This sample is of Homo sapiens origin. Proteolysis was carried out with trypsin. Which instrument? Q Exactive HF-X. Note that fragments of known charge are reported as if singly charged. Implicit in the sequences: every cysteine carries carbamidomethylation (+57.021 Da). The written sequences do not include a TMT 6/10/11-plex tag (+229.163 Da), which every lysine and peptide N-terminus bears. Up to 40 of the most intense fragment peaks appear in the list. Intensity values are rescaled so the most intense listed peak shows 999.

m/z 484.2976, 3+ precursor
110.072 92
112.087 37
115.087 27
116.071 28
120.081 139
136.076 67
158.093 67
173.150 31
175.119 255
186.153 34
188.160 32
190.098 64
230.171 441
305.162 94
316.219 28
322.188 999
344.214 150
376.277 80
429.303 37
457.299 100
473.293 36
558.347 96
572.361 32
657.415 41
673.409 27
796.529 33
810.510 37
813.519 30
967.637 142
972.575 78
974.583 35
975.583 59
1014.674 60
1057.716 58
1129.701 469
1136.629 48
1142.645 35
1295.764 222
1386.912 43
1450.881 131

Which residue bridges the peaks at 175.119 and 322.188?
The gap comes to 147.069. The residue that fits is phenylalanine (F), residue mass 147.068.

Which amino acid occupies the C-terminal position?
It is arginine (R).

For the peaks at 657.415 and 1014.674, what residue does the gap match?
Gap of 357.259 observed, consistent with residue mass 357.258 for lysine (K) with a TMT 6/10/11-plex tag.

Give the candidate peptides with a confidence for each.
NLTVKDFR
How sure: 0.99

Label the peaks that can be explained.
y1 at 175.119; y2 at 322.188; b1 at 344.214; b2 at 457.299; b3 at 558.347; b4 at 657.415; b5 at 1014.674; b6 at 1129.701; y1-NH3 at 158.093; y2-NH3 at 305.162; a1 at 316.219; a2 at 429.303; prec at 1450.881; internal KD at 473.293; internal VKD at 572.361; internal TVKD at 673.409; imm. R-NH3 at 112.087; imm. F at 120.081; intact tag at 230.171

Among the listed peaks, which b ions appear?
b1, b2, b3, b4, b5 and b6.